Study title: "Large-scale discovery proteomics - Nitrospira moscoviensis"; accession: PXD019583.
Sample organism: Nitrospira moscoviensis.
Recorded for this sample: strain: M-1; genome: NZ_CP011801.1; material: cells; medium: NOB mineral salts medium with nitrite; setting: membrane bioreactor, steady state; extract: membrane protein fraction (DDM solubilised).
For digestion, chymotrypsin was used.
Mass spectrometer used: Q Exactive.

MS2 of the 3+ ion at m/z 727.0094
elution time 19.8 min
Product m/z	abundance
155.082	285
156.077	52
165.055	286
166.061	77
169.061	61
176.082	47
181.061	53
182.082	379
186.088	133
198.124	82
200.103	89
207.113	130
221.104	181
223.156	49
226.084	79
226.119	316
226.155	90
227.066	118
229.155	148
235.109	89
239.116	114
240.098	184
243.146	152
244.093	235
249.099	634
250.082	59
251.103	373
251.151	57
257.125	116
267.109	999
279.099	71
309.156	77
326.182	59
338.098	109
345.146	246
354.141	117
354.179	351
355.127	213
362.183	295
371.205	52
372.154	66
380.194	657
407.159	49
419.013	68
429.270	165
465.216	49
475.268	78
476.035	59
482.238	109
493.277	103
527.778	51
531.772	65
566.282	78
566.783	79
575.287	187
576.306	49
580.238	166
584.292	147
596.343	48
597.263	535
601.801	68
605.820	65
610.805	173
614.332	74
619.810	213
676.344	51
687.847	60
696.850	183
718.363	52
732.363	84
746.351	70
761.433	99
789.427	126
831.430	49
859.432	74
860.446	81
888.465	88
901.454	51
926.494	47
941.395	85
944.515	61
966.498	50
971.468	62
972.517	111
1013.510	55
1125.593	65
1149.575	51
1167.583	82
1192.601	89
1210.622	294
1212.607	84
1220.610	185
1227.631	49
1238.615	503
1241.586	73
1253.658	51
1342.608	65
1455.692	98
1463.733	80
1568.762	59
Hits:
1) EHLLTTRDNSAPGAQQDYY	99%
Mods: none | Elemental formula: C93H139N27O34 | Theoretical neutral mass: 2177.9978 Da | Error: +3.9 ppm | Explained intensity: 63% | Backbone bonds with an ion: 10 of 18 | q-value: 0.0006 | Protein match: Uncharacterized protein (NITMOv2_1266, A0A0K2G9Z6) | Location: 264-282 | Neutral mass: 2178.006 Da | Order taken from the database: E1-H2, T5-D8, N9-S10, P12-G13, Q15-D17
Fragment ions:
182.082 → y1
345.146 → y2
941.395 → y8
267.109 → b2
380.194 → b3
493.277 → b4
966.498 → b8
1167.583 → b10
584.292 → b10(2+)
1238.615 → b11
619.810 → b11(2+)
696.850 → b13(2+)
1463.733 → b14
732.363 → b14(2+)
249.099 → b2-H2O
362.183 → b3-H2O
475.268 → b4-H2O
531.772 → b9-H2O(2+)
1149.575 → b10-H2O
575.287 → b10-H2O(2+)
1220.610 → b11-H2O
610.805 → b11-H2O(2+)
687.847 → b13-H2O(2+)
239.116 → a2
1210.622 → a11
155.082 → int PG
200.103 → int AQ
223.156 → int HL-CO
226.119 → int APG
244.093 → int QD
251.103 → int DY-CO
251.151 → int HL
257.125 → int QQ
279.099 → int DY
354.179 → int PGAQ
372.154 → int QQD
407.159 → int QDY
429.270 → int LLTT
482.238 → int PGAQQ
597.263 → int PGAQQD